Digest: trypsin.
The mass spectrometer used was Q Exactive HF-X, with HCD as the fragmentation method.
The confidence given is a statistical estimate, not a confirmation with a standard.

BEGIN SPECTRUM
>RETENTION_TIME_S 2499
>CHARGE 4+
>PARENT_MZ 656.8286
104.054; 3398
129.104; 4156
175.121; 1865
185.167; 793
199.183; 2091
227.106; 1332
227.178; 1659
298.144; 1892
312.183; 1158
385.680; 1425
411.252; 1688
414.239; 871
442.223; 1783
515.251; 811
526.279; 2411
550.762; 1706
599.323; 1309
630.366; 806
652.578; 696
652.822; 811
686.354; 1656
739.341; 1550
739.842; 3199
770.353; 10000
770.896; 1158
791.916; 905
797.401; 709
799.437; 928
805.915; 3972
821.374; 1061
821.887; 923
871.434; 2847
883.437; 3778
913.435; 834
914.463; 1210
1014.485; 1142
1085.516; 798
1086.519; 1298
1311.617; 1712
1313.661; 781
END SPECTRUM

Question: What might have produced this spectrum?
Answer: KAVDNASIDGDKVPEAMIDEDVHR (secure)

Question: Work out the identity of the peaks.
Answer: [(770.353, "y6"), (805.915, "b16++"), (883.437, "y7"), (104.054, "imm. M"), (871.434, "b17++"), (526.279, "y4"), (298.144, "int PEA"), (175.121, "y1"), (442.223, "y7++"), (1311.617, "y11"), (411.252, "y3"), (686.354, "b7"), (385.680, "y6++"), (227.106, "int PE"), (599.323, "b6"), (1086.519, "b11"), (914.463, "b9"), (312.183, "y2"), (1014.485, "y8"), (799.437, "b8"), (414.239, "b4"), (913.435, "y16++"), (1085.516, "y9"), (797.401, "b16-NH3++"), (652.578, "precursor-NH3++++")]

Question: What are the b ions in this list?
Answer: b4, b6, b7, b8, b9, b11, b16 and b17.

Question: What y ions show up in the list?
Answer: y1, y2, y3, y4, y6, y7, y8, y9, y11 and y16.